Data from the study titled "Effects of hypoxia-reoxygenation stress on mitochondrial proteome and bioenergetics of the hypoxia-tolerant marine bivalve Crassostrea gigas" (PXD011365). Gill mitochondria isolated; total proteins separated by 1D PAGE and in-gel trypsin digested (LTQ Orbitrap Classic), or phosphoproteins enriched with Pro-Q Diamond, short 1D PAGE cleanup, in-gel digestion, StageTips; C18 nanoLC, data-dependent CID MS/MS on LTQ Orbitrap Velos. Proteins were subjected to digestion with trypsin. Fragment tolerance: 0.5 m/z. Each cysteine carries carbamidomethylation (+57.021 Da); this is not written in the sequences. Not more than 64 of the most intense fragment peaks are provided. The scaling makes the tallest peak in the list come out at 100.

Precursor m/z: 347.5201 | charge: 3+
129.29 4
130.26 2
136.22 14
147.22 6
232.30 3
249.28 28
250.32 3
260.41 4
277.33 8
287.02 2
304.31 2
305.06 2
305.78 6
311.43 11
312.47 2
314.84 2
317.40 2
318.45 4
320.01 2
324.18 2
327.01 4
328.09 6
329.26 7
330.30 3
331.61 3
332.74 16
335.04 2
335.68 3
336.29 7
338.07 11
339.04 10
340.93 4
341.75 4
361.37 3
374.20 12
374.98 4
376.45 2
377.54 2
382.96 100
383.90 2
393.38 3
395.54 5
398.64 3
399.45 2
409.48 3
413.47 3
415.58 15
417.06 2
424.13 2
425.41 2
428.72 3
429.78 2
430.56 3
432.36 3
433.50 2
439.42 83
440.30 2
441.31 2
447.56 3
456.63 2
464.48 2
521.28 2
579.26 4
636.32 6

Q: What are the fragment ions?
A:
147.22	y1 +K
260.41	y2 +I
361.37	y3 +T
636.32	y5 +DC
382.96	y6²⁺ +K
439.42	y7²⁺ +I
277.33	b2 +YI
249.28	a2
374.20	y6-H2O²⁺ or y6-NH3²⁺
136.22	immonium Y

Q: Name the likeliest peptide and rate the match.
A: {"YIKDCTIK": "very strong, 99%"}

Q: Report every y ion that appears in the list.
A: y1, y2, y3, y5, y6 and y7.